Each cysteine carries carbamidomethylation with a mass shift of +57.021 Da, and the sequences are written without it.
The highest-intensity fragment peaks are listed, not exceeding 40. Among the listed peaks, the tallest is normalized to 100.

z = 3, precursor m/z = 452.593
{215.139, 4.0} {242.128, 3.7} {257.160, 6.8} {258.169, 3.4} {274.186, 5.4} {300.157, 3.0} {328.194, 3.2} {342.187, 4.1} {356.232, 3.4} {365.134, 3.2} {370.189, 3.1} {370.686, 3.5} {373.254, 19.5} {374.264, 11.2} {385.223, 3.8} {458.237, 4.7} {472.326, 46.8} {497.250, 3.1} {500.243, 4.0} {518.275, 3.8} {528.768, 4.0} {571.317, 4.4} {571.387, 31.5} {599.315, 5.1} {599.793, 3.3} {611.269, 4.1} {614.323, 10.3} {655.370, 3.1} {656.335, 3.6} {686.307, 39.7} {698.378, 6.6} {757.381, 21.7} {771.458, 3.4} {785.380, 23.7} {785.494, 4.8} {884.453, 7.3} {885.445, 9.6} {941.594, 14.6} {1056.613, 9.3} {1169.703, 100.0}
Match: GELDRDVVVVVR, probability 0.99
Molecular formula: C58H102N18O19; Protein match: Phosphogluconate dehydratase (edd, A0A0H3CB86); Protein positions: 466-477; Taxon: Caulobacter vibrioides; Order not fixed by the main ion series: G1-E2, V11-R12
Assigned peaks: 1169.703 -> y(10) | 472.326 -> y(4) | 686.307 -> b(6) | 571.387 -> y(5) | 785.380 -> b(7) | 757.381 -> a(7) | 373.254 -> y(3) | 941.594 -> y(8) | 1056.613 -> y(9) | 884.453 -> b(8) | 257.160 -> y(2)-NH3 | 274.186 -> y(2) | 785.494 -> y(7) | 385.223 -> int. LDR | 356.232 -> y(3)-NH3 | 300.157 -> b(3)

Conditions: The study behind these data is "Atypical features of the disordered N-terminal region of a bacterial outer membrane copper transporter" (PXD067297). Species sampled: Caulobacter vibrioides NA1000. The sample: strain: NA1000; medium: PYE. The proteins underwent trypsin digestion. Data were collected on timsTOF Pro.